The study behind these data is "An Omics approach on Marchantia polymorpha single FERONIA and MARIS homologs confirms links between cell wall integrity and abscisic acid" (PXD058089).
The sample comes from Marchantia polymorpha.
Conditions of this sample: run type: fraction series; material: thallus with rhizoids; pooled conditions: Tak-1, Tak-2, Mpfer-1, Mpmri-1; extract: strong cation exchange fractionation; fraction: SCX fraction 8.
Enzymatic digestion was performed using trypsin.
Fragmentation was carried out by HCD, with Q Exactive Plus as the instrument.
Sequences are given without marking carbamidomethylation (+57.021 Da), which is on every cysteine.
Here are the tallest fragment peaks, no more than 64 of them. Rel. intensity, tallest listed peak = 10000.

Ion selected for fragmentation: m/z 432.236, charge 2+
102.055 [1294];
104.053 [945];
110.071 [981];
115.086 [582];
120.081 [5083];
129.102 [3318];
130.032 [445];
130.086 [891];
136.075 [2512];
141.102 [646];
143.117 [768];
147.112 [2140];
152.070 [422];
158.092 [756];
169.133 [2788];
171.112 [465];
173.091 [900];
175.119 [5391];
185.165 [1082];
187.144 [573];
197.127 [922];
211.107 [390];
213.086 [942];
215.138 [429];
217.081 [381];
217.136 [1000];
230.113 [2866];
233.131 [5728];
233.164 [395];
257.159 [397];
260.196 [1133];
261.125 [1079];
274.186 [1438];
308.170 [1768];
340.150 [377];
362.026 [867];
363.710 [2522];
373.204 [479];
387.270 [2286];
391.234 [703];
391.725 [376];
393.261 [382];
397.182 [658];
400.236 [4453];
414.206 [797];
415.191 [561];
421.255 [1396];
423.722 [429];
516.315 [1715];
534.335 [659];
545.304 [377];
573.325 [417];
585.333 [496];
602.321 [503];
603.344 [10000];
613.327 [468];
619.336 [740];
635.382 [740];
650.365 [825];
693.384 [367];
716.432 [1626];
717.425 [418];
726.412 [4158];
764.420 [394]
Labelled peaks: 102.055 [imm. E]; 104.053 [imm. M]; 158.092 [y1-NH3]; 175.119 [y1]; 197.127 [b2-CH4SO]; 233.131 [a2]; 257.159 [y2-NH3]; 261.125 [b2]; 274.186 [y2]; 387.270 [y3]; 400.236 [prec-CH4SO++]; 423.722 [prec-NH3++]; 516.315 [y4]; 585.333 [y5-H2O]; 603.344 [y5]; 716.432 [y6]
Putative peptide: M[Oxidation]LSELVR
Confidence: firm
Modifications: oxidation on M1
Formula: C36H66N10O12S
Explained intensity: 43%
Bond coverage: 6 of 6
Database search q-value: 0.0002
Stretches of unproven order: none